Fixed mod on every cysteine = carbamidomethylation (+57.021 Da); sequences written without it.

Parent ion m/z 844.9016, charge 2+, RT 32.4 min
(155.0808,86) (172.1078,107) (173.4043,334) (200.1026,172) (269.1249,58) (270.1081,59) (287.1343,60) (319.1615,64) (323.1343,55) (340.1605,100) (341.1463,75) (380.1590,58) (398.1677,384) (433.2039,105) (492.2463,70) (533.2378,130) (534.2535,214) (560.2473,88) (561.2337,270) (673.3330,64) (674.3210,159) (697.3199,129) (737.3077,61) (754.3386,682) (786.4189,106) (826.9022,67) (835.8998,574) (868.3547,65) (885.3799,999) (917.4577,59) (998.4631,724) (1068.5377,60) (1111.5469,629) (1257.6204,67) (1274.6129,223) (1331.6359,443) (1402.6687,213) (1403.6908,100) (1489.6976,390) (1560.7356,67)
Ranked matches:
  QASAGYLIMGYTNGDK, probability 99%
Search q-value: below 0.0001 | Source protein: Glycosyltransferase RgtA/B/C/D-like domain-containing protein (FEAC_29130, A0A0D8FQC8) | Residues: 604-619 | Protein's organism: Ferrimicrobium acidiphilum | Neutral mass: 1687.789 Da | Order not fixed by the main ion series: G14-K16
Annotation: 885.3799 [y8] | 998.4631 [y9] | 754.3386 [y7] | 1111.5469 [y10] | 835.8998 [prec-H2O²⁺] | 1331.6359 [y12] | 1489.6976 [y14] | 398.1677 [b5-NH3] | 561.2337 [b6-NH3] | 1274.6129 [y11] | 534.2535 [y5] | 1402.6687 [y13] | 200.1026 [b2] | 674.3210 [b7-NH3] | 697.3199 [y6] | 172.1078 [a2] | 786.4189 [b8-H2O] | 433.2039 [y4] | 340.1605 [b4-H2O] | 560.2473 [b6-H2O] | 341.1463 [b4-NH3] | 1560.7356 [y15] | 868.3547 [y8-NH3] | 319.1615 [y3] | 673.3330 [b7-H2O] | 737.3077 [y7-NH3] | 287.1343 [b3] | 917.4577 [b9-H2O] | 270.1081 [b3-NH3] | 269.1249 [b3-H2O]

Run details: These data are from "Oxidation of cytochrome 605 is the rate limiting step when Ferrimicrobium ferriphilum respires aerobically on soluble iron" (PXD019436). Sample organism: Ferrimicrobium acidiphilum DSM 19497. Recorded for this sample: strain: DSM 19497; material: cells. Digestion of the proteins employed trypsin. Peptides were fragmented with HCD and the spectra were recorded on Orbitrap Fusion.